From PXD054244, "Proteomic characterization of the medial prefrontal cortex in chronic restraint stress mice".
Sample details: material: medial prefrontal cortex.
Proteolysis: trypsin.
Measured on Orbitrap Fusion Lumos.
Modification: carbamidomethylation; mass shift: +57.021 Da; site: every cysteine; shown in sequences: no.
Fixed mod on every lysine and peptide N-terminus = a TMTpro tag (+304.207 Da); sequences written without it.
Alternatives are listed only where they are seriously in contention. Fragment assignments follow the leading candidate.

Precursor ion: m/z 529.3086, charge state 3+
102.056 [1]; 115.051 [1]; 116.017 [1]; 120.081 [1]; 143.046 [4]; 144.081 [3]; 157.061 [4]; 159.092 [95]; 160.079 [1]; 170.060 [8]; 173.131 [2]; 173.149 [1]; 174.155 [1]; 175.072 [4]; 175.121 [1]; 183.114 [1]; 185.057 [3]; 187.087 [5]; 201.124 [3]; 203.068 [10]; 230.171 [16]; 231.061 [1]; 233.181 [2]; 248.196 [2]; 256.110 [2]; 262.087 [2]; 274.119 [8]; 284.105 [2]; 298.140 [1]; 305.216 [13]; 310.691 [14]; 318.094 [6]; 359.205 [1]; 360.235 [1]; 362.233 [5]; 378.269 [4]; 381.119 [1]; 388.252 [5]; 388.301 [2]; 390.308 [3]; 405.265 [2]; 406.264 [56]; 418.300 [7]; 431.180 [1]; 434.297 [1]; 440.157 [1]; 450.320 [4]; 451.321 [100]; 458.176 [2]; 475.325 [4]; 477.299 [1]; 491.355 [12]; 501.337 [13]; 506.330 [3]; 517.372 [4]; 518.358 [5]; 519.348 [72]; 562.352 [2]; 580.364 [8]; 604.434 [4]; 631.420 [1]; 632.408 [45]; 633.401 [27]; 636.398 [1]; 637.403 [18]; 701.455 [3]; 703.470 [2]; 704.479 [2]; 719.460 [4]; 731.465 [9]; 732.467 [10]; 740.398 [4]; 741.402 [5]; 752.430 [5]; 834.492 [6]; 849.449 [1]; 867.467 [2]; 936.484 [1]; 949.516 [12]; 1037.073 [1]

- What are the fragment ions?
  - y1 +K, 451.321
- y2 +W, 637.403
- y3 +D, 752.430
- b1 +T, 406.264
- b2 +I, 519.348
- b4 +LS, 719.460
- b5 +D, 834.492
- b6 +D, 949.516
- y1-NH3, 434.297
- y2-NH3²⁺, 310.691
- y4-H2O, 849.449
- y5-H2O, 936.484
- b2-H2O, 501.337
- b4-H2O, 701.455
- a1, 378.269
- a2, 491.355
- a3, 604.434
- internal LS-CO, 173.131
- internal SD-CO, 175.072
- internal LS-H2O, 183.114
- internal SD-H2O, 185.057
- internal LS, 201.124
- internal SD, 203.068
- internal DD, 231.061
- internal SDD, 318.094
- internal LSDD, 431.180
- Imm-W, 159.092
- whole tag, 305.216

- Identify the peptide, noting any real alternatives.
  TILSDDWK [confident]

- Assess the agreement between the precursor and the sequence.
  The computed m/z is 529.3076; the error is therefore +2.0 ppm.